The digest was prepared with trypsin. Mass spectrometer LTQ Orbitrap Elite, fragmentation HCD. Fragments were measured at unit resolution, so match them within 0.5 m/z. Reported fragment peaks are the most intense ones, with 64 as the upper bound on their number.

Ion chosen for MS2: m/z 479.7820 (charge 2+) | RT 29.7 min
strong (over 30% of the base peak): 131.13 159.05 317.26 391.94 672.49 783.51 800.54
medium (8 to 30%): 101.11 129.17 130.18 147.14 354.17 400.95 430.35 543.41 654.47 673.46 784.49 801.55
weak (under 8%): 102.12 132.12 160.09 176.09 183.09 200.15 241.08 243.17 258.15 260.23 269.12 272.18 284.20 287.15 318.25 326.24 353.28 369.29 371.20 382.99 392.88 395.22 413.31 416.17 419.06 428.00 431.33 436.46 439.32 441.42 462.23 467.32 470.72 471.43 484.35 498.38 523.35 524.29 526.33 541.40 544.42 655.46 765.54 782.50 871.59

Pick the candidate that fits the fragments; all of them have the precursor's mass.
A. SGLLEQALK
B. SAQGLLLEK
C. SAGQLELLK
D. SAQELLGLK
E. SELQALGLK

The answer is D. The counts of b and y ions that match are 6 for A, 8 for B, 7 for C, 14 for D and 6 for E.

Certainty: almost certain, 99%
Fragment matches: 147.14: y1, 260.23: y2, 317.26: y3, 430.35: y4, 543.41: y5, 272.18: y5^2+, 672.49: y6, 800.54: y7, 400.95: y7^2+, 871.59: y8, 159.05: b2, 287.15: b3, 416.17: b4, 129.17: y1-H2O, 243.17: y2-NH3, 413.31: y4-NH3, 654.47: y6-H2O, 782.50: y7-H2O, 783.51: y7-NH3, 391.94: y7-H2O^2+, 269.12: b3-H2O, 131.13: a2, 431.33: y4 isotope, 544.42: y5 isotope, 673.46: y6 isotope, 784.49: y7-NH3 isotope, 801.55: y7 isotope